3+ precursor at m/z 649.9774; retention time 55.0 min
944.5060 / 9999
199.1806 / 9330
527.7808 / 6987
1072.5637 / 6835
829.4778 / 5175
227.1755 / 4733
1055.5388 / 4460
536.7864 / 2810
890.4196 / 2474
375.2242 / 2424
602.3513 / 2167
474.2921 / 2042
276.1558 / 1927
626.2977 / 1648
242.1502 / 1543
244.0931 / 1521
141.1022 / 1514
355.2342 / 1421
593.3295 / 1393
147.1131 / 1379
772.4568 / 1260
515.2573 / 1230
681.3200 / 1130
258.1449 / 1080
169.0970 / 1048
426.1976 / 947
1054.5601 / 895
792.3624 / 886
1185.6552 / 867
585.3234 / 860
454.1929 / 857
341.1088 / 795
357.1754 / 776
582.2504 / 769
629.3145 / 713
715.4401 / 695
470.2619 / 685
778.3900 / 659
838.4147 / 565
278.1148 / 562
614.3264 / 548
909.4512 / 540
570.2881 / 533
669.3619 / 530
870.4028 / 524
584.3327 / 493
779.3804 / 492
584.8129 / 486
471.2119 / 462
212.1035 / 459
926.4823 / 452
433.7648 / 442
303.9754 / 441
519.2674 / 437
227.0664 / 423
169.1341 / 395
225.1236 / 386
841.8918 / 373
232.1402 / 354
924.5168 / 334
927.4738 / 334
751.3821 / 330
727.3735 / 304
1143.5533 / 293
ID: APPVTEEEWASHVGPEGR, probability 90%
Modifications: none
Formula: C85H126N24O29
Calculated monoisotopic mass: 1946.9123 Da
From protein: TBC1 domain family member 17 (TBC1D17, F1N196)
Precursor neutral mass: 1946.910 Da
Peak assignments:
944.5060 / 9999 <?>
199.1806 / 9330 <?>
527.7808 / 6987 <?>
1072.5637 / 6835 <?>
829.4778 / 5175 <?>
227.1755 / 4733 <?>
1055.5388 / 4460 <?>
536.7864 / 2810 <?>
890.4196 / 2474 <y16²⁺>
375.2242 / 2424 <?>
602.3513 / 2167 <?>
474.2921 / 2042 <?>
276.1558 / 1927 <?>
626.2977 / 1648 <y17³⁺>
242.1502 / 1543 <?>
244.0931 / 1521 <?>
141.1022 / 1514 <a2>
355.2342 / 1421 <?>
593.3295 / 1393 <?>
147.1131 / 1379 <?>
772.4568 / 1260 <?>
515.2573 / 1230 <y5>
681.3200 / 1130 <?>
258.1449 / 1080 <?>
169.0970 / 1048 <b2>
426.1976 / 947 <?>
1054.5601 / 895 <?>
792.3624 / 886 <y14²⁺>
1185.6552 / 867 <?>
585.3234 / 860 <?>
454.1929 / 857 <?>
341.1088 / 795 <?>
357.1754 / 776 <?>
582.2504 / 769 <?>
629.3145 / 713 <?>
715.4401 / 695 <?>
470.2619 / 685 <?>
778.3900 / 659 <?>
838.4147 / 565 <y8>
278.1148 / 562 <?>
614.3264 / 548 <y6>
909.4512 / 540 <y9>
570.2881 / 533 <?>
669.3619 / 530 <?>
870.4028 / 524 <?>
584.3327 / 493 <?>
779.3804 / 492 <?>
584.8129 / 486 <?>
471.2119 / 462 <?>
212.1035 / 459 <?>
926.4823 / 452 <?>
433.7648 / 442 <?>
303.9754 / 441 <?>
519.2674 / 437 <?>
227.0664 / 423 <?>
169.1341 / 395 <?>
225.1236 / 386 <?>
841.8918 / 373 <y15²⁺>
232.1402 / 354 <y2>
924.5168 / 334 <?>
927.4738 / 334 <?>
751.3821 / 330 <y7>
727.3735 / 304 <?>
1143.5533 / 293 <?>
Apparently also in the isolation window: ILQDGGLQVVEK [z=2] - 147.1131 -> y1; 227.1755 -> b2; 276.1558 -> y2; 355.2342 -> b3; 375.2242 -> y3; 470.2619 -> b4; 474.2921 -> y4; 602.3513 -> y5; 772.4568 -> y7; 829.4778 -> y8; 924.5168 -> b9; 944.5060 -> y9; 1072.5637 -> y10

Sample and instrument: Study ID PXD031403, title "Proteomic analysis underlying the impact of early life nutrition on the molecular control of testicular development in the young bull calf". The sample was prepared from Bos taurus. Sample details: material: testes parenchyma. Digestion was done with trypsin. The measurements used Q Exactive as the mass spectrometer and HCD for fragmentation.